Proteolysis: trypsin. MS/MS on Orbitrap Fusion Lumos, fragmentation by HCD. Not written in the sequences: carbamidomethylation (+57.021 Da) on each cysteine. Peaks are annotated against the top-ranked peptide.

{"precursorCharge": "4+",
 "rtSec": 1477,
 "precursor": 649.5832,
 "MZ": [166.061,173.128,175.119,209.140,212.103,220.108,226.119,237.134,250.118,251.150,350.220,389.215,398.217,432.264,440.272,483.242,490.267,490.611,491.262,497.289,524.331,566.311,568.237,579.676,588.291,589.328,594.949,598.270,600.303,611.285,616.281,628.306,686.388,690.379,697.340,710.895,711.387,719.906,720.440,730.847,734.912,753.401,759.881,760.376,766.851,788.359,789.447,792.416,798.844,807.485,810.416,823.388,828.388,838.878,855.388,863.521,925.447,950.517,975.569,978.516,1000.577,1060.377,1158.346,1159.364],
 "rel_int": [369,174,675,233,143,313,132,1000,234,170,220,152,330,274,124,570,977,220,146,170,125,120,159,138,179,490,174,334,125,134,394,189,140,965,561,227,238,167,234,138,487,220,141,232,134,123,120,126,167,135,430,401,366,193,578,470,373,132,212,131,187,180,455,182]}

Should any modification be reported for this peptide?
No modification to report.

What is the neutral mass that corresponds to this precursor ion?
2594.304 Da; that is (m/z − 1.00728) times 4.

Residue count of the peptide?
Number of residues: 22.

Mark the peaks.
175.119 → y1
350.220 → int. LVH
398.217 → b3
432.264 → y7^2+
440.272 → y3
490.267 → y12^3+
497.289 → b4
566.311 → b5-H2O
686.388 → y11^2+
734.912 → y12^2+
792.416 → y13^2+
828.388 → b7
863.521 → y7
925.447 → b8
1000.577 → y8

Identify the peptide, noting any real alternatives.
#1 LFHVSEDPSDPNEKHPNLVHKR (confidence 99%)

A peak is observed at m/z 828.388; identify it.
It is b7 at m/z 828.388: the first 7 residues (LFHVSED), charge 1+.